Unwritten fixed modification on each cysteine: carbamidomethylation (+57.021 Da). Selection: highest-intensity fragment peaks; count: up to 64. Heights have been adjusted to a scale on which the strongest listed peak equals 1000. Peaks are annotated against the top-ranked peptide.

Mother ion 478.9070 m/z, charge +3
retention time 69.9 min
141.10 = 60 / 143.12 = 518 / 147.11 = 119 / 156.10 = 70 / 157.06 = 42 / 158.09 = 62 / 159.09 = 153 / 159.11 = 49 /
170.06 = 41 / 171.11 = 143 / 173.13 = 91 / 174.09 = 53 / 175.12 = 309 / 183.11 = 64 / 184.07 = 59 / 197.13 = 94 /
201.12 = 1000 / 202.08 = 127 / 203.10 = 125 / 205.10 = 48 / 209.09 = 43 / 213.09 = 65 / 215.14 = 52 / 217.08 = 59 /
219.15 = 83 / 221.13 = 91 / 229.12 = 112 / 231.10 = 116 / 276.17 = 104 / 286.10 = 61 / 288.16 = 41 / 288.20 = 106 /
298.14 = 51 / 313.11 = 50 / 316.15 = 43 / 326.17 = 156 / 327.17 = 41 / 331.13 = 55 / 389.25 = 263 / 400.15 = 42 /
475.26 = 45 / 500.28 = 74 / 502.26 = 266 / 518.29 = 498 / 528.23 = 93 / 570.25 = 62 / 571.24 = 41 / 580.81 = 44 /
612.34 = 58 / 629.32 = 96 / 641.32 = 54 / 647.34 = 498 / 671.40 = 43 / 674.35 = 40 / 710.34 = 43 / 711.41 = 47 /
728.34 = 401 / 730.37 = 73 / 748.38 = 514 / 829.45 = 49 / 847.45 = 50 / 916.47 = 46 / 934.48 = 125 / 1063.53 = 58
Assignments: 143.12 is a2, 158.09 is y1-17, 171.11 is b2, 173.13 is int. VT-28, 174.09 is int. NS-28, 175.12 is y1, 183.11 is int. VT-18, 184.07 is int. NS-18, 197.13 is int. TL-18, 201.12 is int. VT, 202.08 is int. NS, 203.10 is int. TE-28, 213.09 is int. TE-18, 215.14 is int. TL, 217.08 is int. SE, 231.10 is int. TE, 288.16 is int. SVT, 288.20 is y2, 298.14 is int. ESV-18, 313.11 is int. NSE-18, 316.15 is int. ESV, 331.13 is int. NSE, 389.25 is y3, 500.28 is y4-18, 518.29 is y4, 570.25 is b6-18, 629.32 is y5-18, 647.34 is y5, 730.37 is y6-18, 748.38 is y6, 829.45 is y7-18, 847.45 is y7, 916.47 is y8-18, 934.48 is y8, 1063.53 is y9
Best candidate: GLNSESVTEETLR
Est. probability: 99%
Competing matches: none in contention
Modifications: none
Theoretical neutral mass: 1433.6998 Da
Protein match: Carbamoyl-phosphate synthase [ammonia], mitochondrial (Cps1, P07756)
Residues: 893-905
Species: Rattus norvegicus
Observed mass: 1433.699 Da

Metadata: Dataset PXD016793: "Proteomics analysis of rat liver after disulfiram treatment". The biological source of the sample is Rattus norvegicus. Sample conditions: strain: Sprague-Dawley; material: liver; treatment: none (standard diet alone); dose: 0 mg/kg body weight; medium: standard diet; time: 12 weeks. The proteins had been digested by trypsin. Tandem mass spectra were obtained on Q Exactive by means of HCD fragmentation.